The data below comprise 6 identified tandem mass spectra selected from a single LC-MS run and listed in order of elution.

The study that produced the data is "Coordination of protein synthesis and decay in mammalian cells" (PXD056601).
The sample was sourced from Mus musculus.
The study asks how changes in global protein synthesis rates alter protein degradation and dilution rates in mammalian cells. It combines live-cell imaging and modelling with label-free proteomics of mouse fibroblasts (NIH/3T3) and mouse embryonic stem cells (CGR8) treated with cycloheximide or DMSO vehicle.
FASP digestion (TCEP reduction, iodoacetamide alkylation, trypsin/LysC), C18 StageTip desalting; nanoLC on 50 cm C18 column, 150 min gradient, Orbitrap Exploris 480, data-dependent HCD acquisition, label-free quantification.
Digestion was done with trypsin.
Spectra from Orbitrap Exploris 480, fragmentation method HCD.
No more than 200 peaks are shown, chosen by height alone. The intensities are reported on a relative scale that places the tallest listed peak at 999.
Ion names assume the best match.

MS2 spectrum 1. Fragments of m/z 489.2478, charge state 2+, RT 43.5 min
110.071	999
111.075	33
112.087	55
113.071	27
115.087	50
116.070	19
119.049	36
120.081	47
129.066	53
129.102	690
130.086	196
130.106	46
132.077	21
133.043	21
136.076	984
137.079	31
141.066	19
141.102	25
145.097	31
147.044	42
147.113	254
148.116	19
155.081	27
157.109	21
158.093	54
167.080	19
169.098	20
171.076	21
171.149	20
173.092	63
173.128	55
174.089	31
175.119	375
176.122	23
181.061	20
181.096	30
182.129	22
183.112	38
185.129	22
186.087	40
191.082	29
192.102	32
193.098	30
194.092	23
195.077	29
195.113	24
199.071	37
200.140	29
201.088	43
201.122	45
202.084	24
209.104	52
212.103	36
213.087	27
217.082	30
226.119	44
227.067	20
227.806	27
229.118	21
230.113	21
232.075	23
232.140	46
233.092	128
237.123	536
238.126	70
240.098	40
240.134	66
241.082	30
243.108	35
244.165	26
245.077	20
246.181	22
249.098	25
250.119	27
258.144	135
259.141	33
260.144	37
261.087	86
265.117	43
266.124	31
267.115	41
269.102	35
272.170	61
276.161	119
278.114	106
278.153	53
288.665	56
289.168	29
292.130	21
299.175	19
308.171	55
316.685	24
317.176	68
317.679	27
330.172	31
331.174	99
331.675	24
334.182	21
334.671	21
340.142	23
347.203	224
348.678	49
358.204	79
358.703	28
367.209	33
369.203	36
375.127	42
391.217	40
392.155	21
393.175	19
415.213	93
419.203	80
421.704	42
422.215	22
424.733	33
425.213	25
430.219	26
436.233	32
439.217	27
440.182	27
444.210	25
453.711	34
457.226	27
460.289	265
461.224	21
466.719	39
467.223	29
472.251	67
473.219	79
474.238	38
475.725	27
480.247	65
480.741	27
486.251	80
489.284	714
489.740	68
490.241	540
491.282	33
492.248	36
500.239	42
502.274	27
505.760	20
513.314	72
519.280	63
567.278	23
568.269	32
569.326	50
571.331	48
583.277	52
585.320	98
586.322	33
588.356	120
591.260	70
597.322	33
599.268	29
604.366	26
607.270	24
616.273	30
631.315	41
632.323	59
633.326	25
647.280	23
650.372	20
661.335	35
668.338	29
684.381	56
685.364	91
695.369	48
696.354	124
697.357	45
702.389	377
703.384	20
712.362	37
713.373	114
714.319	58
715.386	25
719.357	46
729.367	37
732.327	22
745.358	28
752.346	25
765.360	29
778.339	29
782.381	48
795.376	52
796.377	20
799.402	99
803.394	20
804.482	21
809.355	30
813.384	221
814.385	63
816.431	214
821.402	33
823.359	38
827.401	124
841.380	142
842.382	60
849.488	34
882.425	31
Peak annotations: 147.11 [y1], 278.15 [y2], 415.21 [y3], 486.25 [y4], 585.32 [y5], 713.37 [y6], 265.12 [b2], 393.18 [b3], 492.25 [b4], 129.10 [y1-H2O], 130.09 [y1-NH3], 260.14 [y2-H2O], 696.35 [y6-NH3], 348.68 [y6-NH3²⁺], 430.22 [y7-NH3²⁺], 474.24 [b4-H2O], 813.38 [b7-H2O], 237.12 [a2], 480.25 [precursor-H2O²⁺], 480.74 [precursor-NH3²⁺], 308.17 [internal-VAH], 340.14 [internal-AHM], 436.23 [internal-QVAH], 110.07 [H immonium], 136.08 [Y immonium], 111.08 [H immonium isotope], 130.11 [y1-H2O isotope], 137.08 [Y immonium isotope], 148.12 [y1 isotope], 238.13 [a2 isotope], 586.32 [y5 isotope], 697.36 [y6-NH3 isotope], 814.39 [b7-H2O isotope]
Candidate: TYQVAHMK (99%)
Theoretical neutral mass: 976.4800 Da | Explained intensity: 36% | Protein: Multidrug resistance-associated protein 1 (Abcc1, O35379) | Species: Mus musculus | Stretches of unproven order: T1-Y2

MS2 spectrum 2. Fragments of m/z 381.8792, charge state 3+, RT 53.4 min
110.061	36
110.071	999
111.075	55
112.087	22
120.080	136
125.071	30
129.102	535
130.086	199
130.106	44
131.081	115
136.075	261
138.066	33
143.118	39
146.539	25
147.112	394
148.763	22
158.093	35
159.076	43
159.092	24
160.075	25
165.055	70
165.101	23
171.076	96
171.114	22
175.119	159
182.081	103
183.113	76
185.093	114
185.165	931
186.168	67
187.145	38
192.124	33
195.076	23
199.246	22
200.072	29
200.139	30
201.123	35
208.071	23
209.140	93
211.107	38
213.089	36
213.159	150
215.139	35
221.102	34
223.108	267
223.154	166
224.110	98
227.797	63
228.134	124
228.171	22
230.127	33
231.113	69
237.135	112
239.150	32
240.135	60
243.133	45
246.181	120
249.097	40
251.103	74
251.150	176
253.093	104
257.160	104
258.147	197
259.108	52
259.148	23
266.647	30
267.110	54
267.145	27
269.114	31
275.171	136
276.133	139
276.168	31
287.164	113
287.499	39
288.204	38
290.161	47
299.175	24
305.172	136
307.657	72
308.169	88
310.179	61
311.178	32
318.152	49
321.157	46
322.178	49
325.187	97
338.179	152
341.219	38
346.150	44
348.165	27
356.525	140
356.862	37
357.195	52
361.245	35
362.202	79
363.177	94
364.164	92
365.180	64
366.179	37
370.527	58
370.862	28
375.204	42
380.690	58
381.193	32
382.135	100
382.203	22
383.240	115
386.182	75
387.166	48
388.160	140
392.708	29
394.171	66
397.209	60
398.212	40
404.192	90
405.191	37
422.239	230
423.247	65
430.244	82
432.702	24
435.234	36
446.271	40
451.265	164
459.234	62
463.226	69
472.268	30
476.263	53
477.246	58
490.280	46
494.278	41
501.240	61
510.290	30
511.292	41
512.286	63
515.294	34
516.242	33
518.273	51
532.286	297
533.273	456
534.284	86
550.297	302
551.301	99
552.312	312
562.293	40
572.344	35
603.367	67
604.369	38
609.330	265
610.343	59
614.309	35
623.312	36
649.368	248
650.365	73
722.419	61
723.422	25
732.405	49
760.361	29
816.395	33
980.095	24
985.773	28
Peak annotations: 147.11 [y1], 246.18 [y2], 192.12 [y3²⁺], 512.29 [y4], 609.33 [y5], 305.17 [y5²⁺], 722.42 [y6], 430.24 [y7²⁺], 287.16 [y7³⁺], 515.29 [y9²⁺], 129.10 [y1-H2O], 130.09 [y1-NH3], 228.17 [y2-H2O], 494.28 [y4-H2O], 267.15 [b3-H2O], 518.27 [b5-NH3], 308.17 [b6-NH3²⁺], 257.16 [a3], 346.15 [internal-PEH-H2O], 348.17 [internal-EHV-H2O], 364.16 [internal-PEH], 366.18 [internal-EHV], 463.23 [internal-PEHV], 477.25 [internal-HLPE], 110.07 [H immonium], 111.08 [H immonium isotope], 130.11 [y1-H2O isotope], 287.50 [y7³⁺ isotope], 723.42 [y6 isotope]
Candidate: NGLHLPEHVK (98%)
Theoretical neutral mass: 1142.6196 Da | Explained intensity: 26% | Protein: Neurolysin, mitochondrial (Nln, Q91YP2) | Species: Mus musculus | Stretches of unproven order: G2-L3

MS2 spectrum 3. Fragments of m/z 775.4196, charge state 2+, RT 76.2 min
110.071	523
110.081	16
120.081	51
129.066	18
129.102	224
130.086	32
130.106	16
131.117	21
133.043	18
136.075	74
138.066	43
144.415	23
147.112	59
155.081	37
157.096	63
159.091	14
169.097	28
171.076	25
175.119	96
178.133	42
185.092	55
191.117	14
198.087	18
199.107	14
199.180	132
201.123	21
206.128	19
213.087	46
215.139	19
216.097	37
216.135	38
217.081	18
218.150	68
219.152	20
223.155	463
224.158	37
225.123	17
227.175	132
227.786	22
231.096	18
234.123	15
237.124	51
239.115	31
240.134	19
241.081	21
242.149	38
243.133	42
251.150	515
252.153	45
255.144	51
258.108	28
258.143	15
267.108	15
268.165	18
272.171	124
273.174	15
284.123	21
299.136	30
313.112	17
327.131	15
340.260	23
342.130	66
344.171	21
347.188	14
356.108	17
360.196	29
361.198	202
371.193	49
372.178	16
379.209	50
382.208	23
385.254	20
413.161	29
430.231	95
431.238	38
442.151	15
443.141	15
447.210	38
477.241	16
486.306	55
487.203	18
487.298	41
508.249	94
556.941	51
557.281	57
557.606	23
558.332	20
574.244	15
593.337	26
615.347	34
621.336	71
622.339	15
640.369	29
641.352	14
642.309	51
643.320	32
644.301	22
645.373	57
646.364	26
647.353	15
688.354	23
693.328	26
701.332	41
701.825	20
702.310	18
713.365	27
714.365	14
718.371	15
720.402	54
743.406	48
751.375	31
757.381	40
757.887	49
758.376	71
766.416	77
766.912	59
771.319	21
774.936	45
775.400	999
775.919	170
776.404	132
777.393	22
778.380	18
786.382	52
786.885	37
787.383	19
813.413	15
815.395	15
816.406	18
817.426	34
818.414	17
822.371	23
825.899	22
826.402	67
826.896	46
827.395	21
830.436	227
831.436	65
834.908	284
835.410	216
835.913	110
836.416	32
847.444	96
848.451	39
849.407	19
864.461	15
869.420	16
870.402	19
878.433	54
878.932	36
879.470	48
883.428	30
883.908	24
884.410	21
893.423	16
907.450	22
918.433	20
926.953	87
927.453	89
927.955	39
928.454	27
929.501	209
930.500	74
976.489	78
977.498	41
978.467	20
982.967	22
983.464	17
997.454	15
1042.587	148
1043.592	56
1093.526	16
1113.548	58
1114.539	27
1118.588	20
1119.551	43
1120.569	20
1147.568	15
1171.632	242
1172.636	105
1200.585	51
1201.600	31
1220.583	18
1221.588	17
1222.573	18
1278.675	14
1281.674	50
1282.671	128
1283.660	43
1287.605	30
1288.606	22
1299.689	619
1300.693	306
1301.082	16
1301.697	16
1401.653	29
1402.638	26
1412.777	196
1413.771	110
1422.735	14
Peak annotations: 175.12 [y1], 272.17 [y2], 385.25 [y3], 486.31 [y4], 615.35 [y5], 743.41 [y6], 830.44 [y7], 929.50 [y8], 1042.59 [y9], 1171.63 [y10], 1299.69 [y11], 1412.78 [y12], 251.15 [b2], 379.21 [b3], 508.25 [b4], 621.34 [b5], 720.40 [b6], 1278.68 [b11], 255.14 [y2-NH3], 813.41 [y7-NH3], 1281.67 [y11-H2O], 1282.67 [y11-NH3], 361.20 [b3-H2O], 1147.57 [b10-H2O], 223.16 [a2], 593.34 [a5], 766.42 [precursor-H2O²⁺], 198.09 [internal-SQ-H2O], 213.09 [internal-ET-H2O], 215.14 [internal-TL], 216.10 [internal-SQ], 225.12 [internal-EL-H2O], 231.10 [internal-ET], 242.15 [internal-LQ], 243.13 [internal-EL], 258.11 [internal-QE], 371.19 [internal-LQE], 110.07 [H immonium], 224.16 [a2 isotope], 252.15 [b2 isotope], 273.17 [y2 isotope], 622.34 [b5 isotope], 766.91 [precursor-H2O²⁺ isotope], 831.44 [y7 isotope], 930.50 [y8 isotope], 1043.59 [y9 isotope], 1172.64 [y10 isotope], 1300.69 [y11 isotope], 1301.70 [y11 2nd isotope], 1413.77 [y12 isotope]
Candidate: HLQELVSQETLPR (99%)
Theoretical neutral mass: 1548.8260 Da | Explained intensity: 45% | Protein: Negative elongation factor B (Nelfb, Q8C4Y3) | Species: Mus musculus | Stretches of unproven order: none

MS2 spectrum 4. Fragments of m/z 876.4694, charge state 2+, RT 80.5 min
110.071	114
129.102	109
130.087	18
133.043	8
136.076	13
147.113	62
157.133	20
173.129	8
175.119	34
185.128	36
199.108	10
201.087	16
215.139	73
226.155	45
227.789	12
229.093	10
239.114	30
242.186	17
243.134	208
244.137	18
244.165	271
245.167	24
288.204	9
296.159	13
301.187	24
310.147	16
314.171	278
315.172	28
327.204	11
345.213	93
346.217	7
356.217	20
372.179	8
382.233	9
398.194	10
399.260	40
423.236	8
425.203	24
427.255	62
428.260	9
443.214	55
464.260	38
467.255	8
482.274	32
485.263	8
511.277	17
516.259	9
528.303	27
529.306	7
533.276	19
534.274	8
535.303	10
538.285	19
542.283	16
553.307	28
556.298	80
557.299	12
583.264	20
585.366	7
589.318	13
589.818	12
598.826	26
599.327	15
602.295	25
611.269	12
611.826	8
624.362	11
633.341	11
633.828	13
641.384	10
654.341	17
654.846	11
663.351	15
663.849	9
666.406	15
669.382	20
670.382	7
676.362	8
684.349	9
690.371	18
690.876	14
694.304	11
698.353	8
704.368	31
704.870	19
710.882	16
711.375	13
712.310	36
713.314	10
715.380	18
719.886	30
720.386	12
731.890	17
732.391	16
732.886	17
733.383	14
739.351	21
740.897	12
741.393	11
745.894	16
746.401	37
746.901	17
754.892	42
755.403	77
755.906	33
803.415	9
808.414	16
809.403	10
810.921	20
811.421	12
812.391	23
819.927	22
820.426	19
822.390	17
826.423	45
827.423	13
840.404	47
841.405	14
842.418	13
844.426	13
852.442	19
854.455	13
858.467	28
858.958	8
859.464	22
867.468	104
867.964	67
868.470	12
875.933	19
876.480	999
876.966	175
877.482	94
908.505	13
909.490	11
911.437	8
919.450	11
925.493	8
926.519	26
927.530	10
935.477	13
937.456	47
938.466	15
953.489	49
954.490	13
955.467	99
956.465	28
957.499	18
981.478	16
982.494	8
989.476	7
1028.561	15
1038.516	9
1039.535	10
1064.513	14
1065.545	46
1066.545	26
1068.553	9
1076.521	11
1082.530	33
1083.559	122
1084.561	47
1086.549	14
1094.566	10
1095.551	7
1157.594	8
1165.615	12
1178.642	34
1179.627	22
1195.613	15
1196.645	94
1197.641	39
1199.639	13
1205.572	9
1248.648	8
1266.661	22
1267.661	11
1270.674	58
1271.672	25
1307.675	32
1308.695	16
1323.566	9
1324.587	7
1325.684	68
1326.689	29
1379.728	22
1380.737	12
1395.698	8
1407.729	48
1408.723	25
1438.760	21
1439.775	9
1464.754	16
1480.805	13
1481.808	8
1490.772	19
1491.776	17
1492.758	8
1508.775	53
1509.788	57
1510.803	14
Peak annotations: 147.11 [y1], 244.17 [y2], 345.21 [y3], 482.27 [y4], 553.31 [y5], 826.42 [y7], 955.47 [y8], 1083.56 [y9], 542.28 [y9²⁺], 1196.65 [y10], 598.83 [y10²⁺], 1325.68 [y11], 663.35 [y11²⁺], 1438.76 [y12], 719.89 [y12²⁺], 755.40 [y13²⁺], 819.93 [y14²⁺], 243.13 [b2], 314.17 [b3], 427.26 [b4], 556.30 [b5], 669.38 [b6], 926.52 [b8], 1086.55 [b9], 1199.64 [b10], 1270.67 [b11], 1407.73 [b12], 704.37 [b12²⁺], 1508.78 [b13], 754.89 [b13²⁺], 803.42 [b14²⁺], 129.10 [y1-H2O], 130.09 [y1-NH3], 226.16 [y2-H2O], 327.20 [y3-H2O], 464.26 [y4-H2O], 535.30 [y5-H2O], 808.41 [y7-H2O], 809.40 [y7-NH3], 937.46 [y8-H2O], 1065.55 [y9-H2O], 533.28 [y9-H2O²⁺], 1178.64 [y10-H2O], 1179.63 [y10-NH3], 1307.68 [y11-H2O], 654.34 [y11-H2O²⁺], 710.88 [y12-H2O²⁺], 711.38 [y12-NH3²⁺], 746.40 [y13-H2O²⁺], 810.92 [y14-H2O²⁺], 296.16 [b3-H2O], 538.29 [b5-H2O], 908.51 [b8-H2O], 909.49 [b8-NH3], 1490.77 [b13-H2O], 215.14 [a2], 399.26 [a4], 528.30 [a5], 641.38 [a6], 1379.73 [a12], 867.47 [precursor-H2O²⁺], 157.13 [internal-AL-CO], 185.13 [internal-AL], 199.11 [internal-TP], 201.09 [internal-EA], 239.11 [internal-HT], 242.19 [internal-LK], 356.22 [internal-LEL], 423.24 [internal-LAHT], 443.21 [internal-EALE], 110.07 [H immonium], 133.04 [C(cam) immonium], 244.14 [b2 isotope], 245.17 [y2 isotope], 315.17 [b3 isotope], 346.22 [y3 isotope], 428.26 [b4 isotope], 529.31 [a5 isotope], 557.30 [b5 isotope], 599.33 [y10²⁺ isotope], 654.85 [y11-H2O²⁺ isotope], 663.85 [y11²⁺ isotope], 670.38 [b6 isotope], 704.87 [b12²⁺ isotope], 720.39 [y12²⁺ isotope], 746.90 [y13-H2O²⁺ isotope], 755.91 [y13²⁺ isotope], 811.42 [y14-H2O²⁺ isotope], 820.43 [y14²⁺ isotope], 827.42 [y7 isotope], 867.96 [precursor-H2O²⁺ isotope], 868.47 [precursor-H2O²⁺ 2nd isotope], 927.53 [b8 isotope], 938.47 [y8-H2O isotope], 956.47 [y8 isotope], 1066.55 [y9-H2O isotope], 1084.56 [y9 isotope], 1197.64 [y10 isotope], 1271.67 [b11 isotope], 1326.69 [y11 isotope], 1380.74 [a12 isotope], 1408.72 [b12 isotope], 1439.78 [y12 isotope], 1491.78 [b13-H2O isotope], 1509.79 [b13 isotope], 1510.80 [b13 2nd isotope]
Candidate: LEALELKEC(cam)LAHTPK (99%)
Theoretical neutral mass: 1750.9288 Da | Explained intensity: 61% | Protein: Glutathione S-transferase omega-1 (Gsto1, O09131) | Species: Mus musculus | Stretches of unproven order: none

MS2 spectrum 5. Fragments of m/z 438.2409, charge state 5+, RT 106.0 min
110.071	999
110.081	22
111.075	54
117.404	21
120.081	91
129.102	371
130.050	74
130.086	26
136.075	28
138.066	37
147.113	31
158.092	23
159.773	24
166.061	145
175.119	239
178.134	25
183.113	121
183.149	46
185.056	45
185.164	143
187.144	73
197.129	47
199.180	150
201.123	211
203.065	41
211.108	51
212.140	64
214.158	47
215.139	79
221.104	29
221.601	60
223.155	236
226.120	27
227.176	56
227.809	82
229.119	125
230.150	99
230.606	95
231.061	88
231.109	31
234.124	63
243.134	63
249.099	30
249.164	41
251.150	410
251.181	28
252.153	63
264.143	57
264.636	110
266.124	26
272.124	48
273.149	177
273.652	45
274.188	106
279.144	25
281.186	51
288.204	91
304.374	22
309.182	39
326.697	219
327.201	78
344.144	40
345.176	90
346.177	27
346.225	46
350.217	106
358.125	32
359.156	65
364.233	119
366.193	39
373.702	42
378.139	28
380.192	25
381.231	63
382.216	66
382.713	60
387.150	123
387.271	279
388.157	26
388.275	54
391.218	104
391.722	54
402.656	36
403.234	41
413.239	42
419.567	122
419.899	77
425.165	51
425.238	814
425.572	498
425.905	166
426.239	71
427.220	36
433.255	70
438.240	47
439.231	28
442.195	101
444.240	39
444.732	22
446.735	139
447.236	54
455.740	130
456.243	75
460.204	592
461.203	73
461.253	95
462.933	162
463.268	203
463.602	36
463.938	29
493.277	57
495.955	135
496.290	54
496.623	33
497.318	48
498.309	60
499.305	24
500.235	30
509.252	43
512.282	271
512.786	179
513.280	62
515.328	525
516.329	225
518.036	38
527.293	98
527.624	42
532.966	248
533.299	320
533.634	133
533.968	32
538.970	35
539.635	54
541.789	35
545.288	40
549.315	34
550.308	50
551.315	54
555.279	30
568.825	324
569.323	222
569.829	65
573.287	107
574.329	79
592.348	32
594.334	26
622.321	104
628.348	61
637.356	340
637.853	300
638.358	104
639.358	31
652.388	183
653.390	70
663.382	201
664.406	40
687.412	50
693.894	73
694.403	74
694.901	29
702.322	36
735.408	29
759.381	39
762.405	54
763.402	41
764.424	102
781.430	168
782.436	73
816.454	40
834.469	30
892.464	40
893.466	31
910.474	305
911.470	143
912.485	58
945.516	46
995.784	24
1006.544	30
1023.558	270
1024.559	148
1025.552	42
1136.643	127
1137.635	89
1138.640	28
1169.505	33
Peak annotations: 175.12 [y1], 274.19 [y2], 387.27 [y3], 515.33 [y4], 652.39 [y5], 326.70 [y5²⁺], 781.43 [y6], 391.22 [y6²⁺], 910.47 [y7], 455.74 [y7²⁺], 1023.56 [y8], 512.28 [y8²⁺], 1136.64 [y9], 568.83 [y9²⁺], 637.36 [y10²⁺], 425.24 [y10³⁺], 693.89 [y11²⁺], 462.93 [y11³⁺], 495.96 [y12³⁺], 538.97 [y13³⁺], 230.15 [b2], 345.18 [b3], 460.20 [b4], 230.61 [b4²⁺], 573.29 [b5], 702.32 [b6], 158.09 [y1-NH3], 497.32 [y4-H2O], 382.22 [y6-H2O²⁺], 892.46 [y7-H2O], 446.74 [y7-H2O²⁺], 628.35 [y10-H2O²⁺], 212.14 [b2-H2O], 442.20 [b4-H2O], 221.60 [b4-H2O²⁺], 555.28 [b5-H2O], 545.29 [a5], 438.24 [precursor⁵⁺], 199.18 [internal-LI-CO], 201.12 [internal-DL-CO], 203.07 [internal-DD-CO], 215.14 [internal-LE-CO], 223.16 [internal-IH-CO], 227.18 [internal-LI], 229.12 [internal-DL], 231.06 [internal-DD], 243.13 [internal-LE], 251.15 [internal-IH], 266.12 [internal-HQ], 344.14 [internal-DDL], 350.22 [internal-VIH], 359.16 [internal-KDD], 364.23 [internal-IHL], 493.28 [internal-HLIE], 110.07 [H immonium], 111.08 [H immonium isotope], 231.11 [b4²⁺ isotope], 252.15 [internal-IH isotope], 327.20 [y5²⁺ isotope], 346.18 [b3 isotope], 388.28 [y3 isotope], 391.72 [y6²⁺ isotope], 425.57 [y10³⁺ isotope], 425.91 [y10³⁺ 2nd isotope], 426.24 [y10³⁺ 3rd isotope], 447.24 [y7-H2O²⁺ isotope], 456.24 [y7²⁺ isotope], 461.20 [b4 isotope], 463.27 [y11³⁺ isotope], 463.60 [y11³⁺ 2nd isotope], 463.94 [y11³⁺ 3rd isotope], 496.29 [y12³⁺ isotope], 496.62 [y12³⁺ 2nd isotope], 512.79 [y8²⁺ isotope], 516.33 [y4 isotope], 569.32 [y9²⁺ isotope], 569.83 [y9²⁺ 2nd isotope], 637.85 [y10²⁺ isotope], 638.36 [y10²⁺ 2nd isotope], 653.39 [y5 isotope], 782.44 [y6 isotope], 893.47 [y7-H2O isotope], 911.47 [y7 isotope], 1024.56 [y8 isotope]
Candidate: TKDDLEVIHLIEEHQLVR (99%)
Theoretical neutral mass: 2186.1695 Da | Explained intensity: 67% | Protein: RNA-binding protein Ro60 (RO60, O08848) | Species: Mus musculus | Stretches of unproven order: T1-K2

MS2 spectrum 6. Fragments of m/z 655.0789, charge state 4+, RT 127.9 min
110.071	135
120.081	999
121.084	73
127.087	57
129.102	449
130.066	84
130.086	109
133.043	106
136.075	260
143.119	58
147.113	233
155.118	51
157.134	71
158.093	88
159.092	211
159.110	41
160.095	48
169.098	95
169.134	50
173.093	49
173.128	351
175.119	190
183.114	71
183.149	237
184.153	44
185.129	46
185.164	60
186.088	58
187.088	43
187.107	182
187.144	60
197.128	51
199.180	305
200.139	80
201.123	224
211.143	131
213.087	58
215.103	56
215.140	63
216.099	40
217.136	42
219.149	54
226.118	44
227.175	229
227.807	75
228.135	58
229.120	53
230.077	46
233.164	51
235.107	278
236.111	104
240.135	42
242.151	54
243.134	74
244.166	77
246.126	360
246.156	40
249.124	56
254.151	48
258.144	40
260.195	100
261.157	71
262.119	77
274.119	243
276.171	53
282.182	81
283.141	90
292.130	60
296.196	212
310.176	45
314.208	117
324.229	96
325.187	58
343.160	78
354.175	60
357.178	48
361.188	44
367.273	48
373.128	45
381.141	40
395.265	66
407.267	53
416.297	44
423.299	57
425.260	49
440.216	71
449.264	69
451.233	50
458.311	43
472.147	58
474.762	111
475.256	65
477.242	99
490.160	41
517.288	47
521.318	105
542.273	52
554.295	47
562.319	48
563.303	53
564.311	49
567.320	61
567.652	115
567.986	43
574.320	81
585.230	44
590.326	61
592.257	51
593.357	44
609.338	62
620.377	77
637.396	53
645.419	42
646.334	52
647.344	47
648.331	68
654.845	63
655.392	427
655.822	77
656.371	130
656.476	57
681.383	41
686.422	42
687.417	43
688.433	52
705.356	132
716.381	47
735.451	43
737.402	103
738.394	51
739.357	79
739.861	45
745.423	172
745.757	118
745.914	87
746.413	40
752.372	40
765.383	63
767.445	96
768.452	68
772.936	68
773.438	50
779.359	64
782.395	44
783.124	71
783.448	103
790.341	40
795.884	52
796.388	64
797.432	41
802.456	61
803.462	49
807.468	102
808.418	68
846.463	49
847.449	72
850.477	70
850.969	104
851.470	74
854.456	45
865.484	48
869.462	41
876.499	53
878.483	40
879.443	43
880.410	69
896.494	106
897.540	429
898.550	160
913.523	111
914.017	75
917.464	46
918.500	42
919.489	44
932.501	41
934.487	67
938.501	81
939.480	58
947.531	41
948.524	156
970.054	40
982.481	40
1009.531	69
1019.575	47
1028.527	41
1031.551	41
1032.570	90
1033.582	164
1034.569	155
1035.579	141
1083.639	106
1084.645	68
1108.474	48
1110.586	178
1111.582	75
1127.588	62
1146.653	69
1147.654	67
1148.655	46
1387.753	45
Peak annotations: 147.11 [y1], 260.20 [y2], 407.27 [y3], 521.32 [y4], 261.16 [y4²⁺], 620.38 [y5], 767.45 [y6], 896.49 [y7], 276.17 [b2], 739.36 [b13²⁺], 795.88 [b14²⁺], 129.10 [y1-H2O], 130.09 [y1-NH3], 878.48 [y7-H2O], 1009.53 [y8-H2O], 847.45 [y14-NH3²⁺], 120.08 [F immonium], 133.04 [C(cam) immonium], 121.08 [F immonium isotope], 739.86 [b13²⁺ isotope], 768.45 [y6 isotope], 796.39 [b14²⁺ isotope]
Candidate: FKDVAGC(cam)EEAKLEIMEFVNFLK (90%)
Theoretical neutral mass: 2616.2968 Da | Explained intensity: 17% | Protein: Mitochondrial inner membrane m-AAA protease component AFG3L2 (Afg3l2, Q8JZQ2) | Species: Mus musculus | Stretches of unproven order: F1-K2, D3-E13